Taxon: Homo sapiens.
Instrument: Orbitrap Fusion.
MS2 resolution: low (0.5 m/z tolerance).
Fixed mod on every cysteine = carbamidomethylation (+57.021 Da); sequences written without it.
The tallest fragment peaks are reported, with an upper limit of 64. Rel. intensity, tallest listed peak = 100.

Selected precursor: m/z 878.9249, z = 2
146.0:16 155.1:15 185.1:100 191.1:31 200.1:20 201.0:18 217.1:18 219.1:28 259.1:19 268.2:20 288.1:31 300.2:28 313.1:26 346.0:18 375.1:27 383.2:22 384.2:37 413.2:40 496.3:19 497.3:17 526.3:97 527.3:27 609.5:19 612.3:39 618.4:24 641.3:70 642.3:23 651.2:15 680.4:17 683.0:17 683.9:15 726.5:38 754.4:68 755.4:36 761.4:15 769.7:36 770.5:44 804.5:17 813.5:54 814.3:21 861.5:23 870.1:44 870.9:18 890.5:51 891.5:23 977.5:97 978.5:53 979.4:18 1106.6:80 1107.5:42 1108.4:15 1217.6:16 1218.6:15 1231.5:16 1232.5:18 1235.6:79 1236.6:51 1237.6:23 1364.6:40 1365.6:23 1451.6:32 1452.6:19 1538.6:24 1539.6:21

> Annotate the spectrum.
185.1	y1
191.1	a2
219.1	b2
288.1	b3-H2O
300.2	y2
375.1	b4-H2O
413.2	y3
526.3	y4
527.3	y4 M+1
609.5	y10-H2O^2+
618.4	y10^2+
641.3	y5
642.3	y5 M+1
651.2	b6
683.0	y11^2+
726.5	y12^2+
754.4	y6
755.4	y6 M+1
769.7	y13^2+
804.5	y14-H2O^2+
813.5	y14^2+
870.1	p-H2O^2+
890.5	y7
891.5	y7 M+1
977.5	y8
978.5	y8 M+1
1106.6	y9
1107.5	y9 M+1
1217.6	y10-H2O
1218.6	y10-H2O M+1
1231.5	b11
1235.6	y10
1236.6	y10 M+1
1364.6	y11
1365.6	y11 M+1
1451.6	y12
1452.6	y12 M+1
1538.6	y13
1539.6	y13 M+1

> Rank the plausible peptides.
#1 MSSSEEESK(+8.01)IDLLDR(+10.01) | 99%

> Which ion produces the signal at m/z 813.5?
The signal at m/z 813.5 is annotated y14^2+: the last 14 residues (SSSEEESKIDLLDR), charge 2+.

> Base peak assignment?
m/z 185.1 is y1: the last residue (R), charge 1+.